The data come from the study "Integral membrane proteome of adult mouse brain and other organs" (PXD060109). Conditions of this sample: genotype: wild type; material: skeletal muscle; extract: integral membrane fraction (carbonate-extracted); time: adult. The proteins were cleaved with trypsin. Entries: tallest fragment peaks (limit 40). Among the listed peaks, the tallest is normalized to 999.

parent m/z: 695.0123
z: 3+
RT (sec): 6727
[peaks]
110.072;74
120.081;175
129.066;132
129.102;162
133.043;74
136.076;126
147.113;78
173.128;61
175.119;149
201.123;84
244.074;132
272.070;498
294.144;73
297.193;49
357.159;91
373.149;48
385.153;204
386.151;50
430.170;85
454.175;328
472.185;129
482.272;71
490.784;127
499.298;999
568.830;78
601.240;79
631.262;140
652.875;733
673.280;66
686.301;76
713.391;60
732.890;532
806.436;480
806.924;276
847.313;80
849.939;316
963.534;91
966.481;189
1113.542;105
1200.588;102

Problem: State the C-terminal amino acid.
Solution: It is arginine (R).

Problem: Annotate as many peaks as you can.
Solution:
ion	m/z
y4	499.298
y12²⁺	652.875
y13²⁺	732.890
b2	272.070
b4-H2O	454.175
y15²⁺	849.939
b3	385.153
F immonium	120.081
y1	175.119
a2	244.074
internal AG	129.066
b4	472.185
y8²⁺	490.784
a3	357.159
y8-NH3	963.534
internal LS	201.123
b5-H2O	601.240
y10²⁺	568.830
C(cam) immonium	133.043
y4-NH3	482.272
internal LS-CO	173.128
internal C[+57.0215]PAG	386.151

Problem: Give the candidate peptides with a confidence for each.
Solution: [-17.0265]-QC[+57.0215]LSFC[+57.0215]PAGVPIRDPNIR - 99%

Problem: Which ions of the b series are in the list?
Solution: b2, b3 and b4.

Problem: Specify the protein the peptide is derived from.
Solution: Lymphocyte antigen 6C1 (Ly6c1, P0CW02), residues 73 to 90.